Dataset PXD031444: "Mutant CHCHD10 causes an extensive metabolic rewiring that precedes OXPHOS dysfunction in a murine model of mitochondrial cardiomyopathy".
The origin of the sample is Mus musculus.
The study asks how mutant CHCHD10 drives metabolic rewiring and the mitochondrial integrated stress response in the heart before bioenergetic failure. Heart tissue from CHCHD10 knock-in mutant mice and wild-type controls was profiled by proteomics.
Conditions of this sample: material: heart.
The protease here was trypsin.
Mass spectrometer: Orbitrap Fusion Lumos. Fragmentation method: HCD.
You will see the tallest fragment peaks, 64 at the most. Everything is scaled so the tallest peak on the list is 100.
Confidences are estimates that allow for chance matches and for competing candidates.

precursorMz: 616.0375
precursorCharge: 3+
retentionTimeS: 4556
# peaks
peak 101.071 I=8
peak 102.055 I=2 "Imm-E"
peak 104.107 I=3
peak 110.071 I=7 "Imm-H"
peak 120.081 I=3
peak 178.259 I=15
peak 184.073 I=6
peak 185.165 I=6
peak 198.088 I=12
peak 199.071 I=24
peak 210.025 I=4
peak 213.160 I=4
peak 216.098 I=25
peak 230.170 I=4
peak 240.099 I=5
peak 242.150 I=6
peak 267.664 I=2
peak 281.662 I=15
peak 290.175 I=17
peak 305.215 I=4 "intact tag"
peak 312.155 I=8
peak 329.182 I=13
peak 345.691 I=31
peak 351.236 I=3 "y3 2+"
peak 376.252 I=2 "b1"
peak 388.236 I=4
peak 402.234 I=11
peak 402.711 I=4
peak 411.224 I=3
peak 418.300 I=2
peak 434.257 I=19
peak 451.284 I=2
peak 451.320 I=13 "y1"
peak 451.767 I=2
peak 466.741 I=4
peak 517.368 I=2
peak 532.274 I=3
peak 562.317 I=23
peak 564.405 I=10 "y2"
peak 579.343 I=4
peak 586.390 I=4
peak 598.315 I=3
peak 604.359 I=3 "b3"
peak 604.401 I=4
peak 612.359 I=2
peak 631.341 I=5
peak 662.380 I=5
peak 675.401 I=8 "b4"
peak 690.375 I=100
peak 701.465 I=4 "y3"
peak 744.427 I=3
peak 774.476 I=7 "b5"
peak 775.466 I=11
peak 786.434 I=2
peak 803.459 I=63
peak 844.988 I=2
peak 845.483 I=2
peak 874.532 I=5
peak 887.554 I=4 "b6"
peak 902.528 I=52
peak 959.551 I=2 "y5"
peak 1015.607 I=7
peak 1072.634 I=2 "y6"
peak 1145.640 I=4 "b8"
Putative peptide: (tmtpro)-ALDAVLEEHLK(tmtpro) (0.90)
PTMs: a TMTpro tag on the N-terminus and a TMTpro tag on K11; Elemental formula: C71[13C]14H142N16[15N]4O24; Protein match: HEAT repeat-containing protein 1 (Heatr1, G3X9B1); Neutral mass: 1845.091 Da; Residues the ladder does not order: L2-D3